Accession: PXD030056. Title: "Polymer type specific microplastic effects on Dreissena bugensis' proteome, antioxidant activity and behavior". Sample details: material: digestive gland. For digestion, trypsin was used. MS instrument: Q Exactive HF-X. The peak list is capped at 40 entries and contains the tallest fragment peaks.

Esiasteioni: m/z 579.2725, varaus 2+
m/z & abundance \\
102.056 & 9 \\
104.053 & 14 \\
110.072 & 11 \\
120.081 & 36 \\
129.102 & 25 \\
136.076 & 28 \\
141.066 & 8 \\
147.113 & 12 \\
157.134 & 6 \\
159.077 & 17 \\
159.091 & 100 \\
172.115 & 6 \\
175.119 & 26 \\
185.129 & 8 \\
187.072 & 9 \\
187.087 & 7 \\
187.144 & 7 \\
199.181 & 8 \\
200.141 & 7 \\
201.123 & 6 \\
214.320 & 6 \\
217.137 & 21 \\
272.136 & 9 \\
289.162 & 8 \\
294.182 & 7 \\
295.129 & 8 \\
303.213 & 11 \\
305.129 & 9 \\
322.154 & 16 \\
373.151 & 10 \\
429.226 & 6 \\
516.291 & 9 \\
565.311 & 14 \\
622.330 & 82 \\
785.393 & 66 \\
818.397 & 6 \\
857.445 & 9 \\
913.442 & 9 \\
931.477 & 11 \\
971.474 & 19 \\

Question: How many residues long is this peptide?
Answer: It contains 9 residues.

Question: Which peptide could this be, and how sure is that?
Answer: GEWYGYLNR
Reliability: 99%

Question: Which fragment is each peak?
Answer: 102.056: imm. E, 136.076: imm. Y, 159.077: a2, 159.091: imm. W, 175.119: y1, 187.072: b2, 272.136: y2-NH3, 289.162: y2, 373.151: b3, 565.311: y4, 622.330: y5, 785.393: y6, 971.474: y7

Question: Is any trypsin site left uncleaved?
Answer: Count: 0.

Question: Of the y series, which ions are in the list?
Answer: y1, y2, y4, y5, y6 and y7.